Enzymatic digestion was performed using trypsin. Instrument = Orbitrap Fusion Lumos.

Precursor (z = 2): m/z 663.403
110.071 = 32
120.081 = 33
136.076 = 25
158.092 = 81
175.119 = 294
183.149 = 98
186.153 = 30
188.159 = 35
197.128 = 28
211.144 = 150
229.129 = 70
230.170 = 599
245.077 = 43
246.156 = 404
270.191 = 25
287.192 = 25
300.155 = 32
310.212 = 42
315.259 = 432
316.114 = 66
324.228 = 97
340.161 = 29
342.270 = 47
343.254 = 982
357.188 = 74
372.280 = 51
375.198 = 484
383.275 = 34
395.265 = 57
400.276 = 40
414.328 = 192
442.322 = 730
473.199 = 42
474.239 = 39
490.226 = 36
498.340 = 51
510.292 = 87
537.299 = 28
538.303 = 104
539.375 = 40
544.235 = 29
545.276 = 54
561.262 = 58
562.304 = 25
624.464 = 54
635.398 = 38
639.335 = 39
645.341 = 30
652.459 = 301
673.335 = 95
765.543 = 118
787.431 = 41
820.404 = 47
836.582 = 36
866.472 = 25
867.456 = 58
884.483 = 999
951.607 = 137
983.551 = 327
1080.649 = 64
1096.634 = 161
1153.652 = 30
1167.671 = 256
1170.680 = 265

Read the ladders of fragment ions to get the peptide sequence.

With m/z 663.403 and charge 2+, the precursor has a neutral mass of 1324.791 Da.

From a start of water plus a proton (19.018), the y ions read from the C-terminal end:
y1 175.119: +156.101 = R
y2 246.156: +71.037 = A
y3 375.198: +129.042 = E
y4 490.226: +115.028 = D
y5 561.262: +71.036 = A
y7 787.431: +226.169 = a gap consistent with L/I + L/I
y8 884.483: +97.052 = P
y9 983.551: +99.068 = V
Between the last y ion and the whole peptide (MH+): 342.25 = L/I with the terminal +229.16

b ions: N-terminus first, starting mass one proton (1.007):
b1 343.254: +342.247 = L/I with the terminal +229.16
b2 442.322: +99.068 = V
b3 539.375: +97.053 = P
b4 652.459: +113.084 = L/I
b5 765.543: +113.084 = L/I
b6 836.582: +71.039 = A
b7 951.607: +115.025 = D
b8 1080.649: +129.042 = E
Last b -> MH+ - H2O (whole peptide): 227.14 = perhaps A + R, or L/I + N, or Q + V (order unknown)

The peptide comes out as [TMT6plex]-LVPIIADEAR, calculated mass 1324.792 Da. These steps cannot tell L from I.

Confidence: 99%
Peaks accounted for: y1 at 175.119; y2 at 246.156; y3 at 375.198; y4 at 490.226; y5 at 561.262; y7 at 787.431; y8 at 884.483; y9 at 983.551; b1 at 343.254; b2 at 442.322; b3 at 539.375; b4 at 652.459; b5 at 765.543; b6 at 836.582; b7 at 951.607; b8 at 1080.649; y1-NH3 at 158.092; y2-NH3 at 229.129; y3-H2O at 357.188; y4-NH3 at 473.199; y5-NH3 at 544.235; y8-H2O at 866.472; y8-NH3 at 867.456; a1 at 315.259; a2 at 414.328; a4 at 624.464; int(PI-CO) at 183.149; int(VP) at 197.128; int(PI) at 211.144; int(DE) at 245.077; int(IAD) at 300.155; int(VPI) at 310.212; int(ADE) at 316.114; int(PII) at 324.228; int(PIIA) at 395.265; int(PIIAD) at 510.292; int(PIIADE) at 639.335; whole tag at 230.170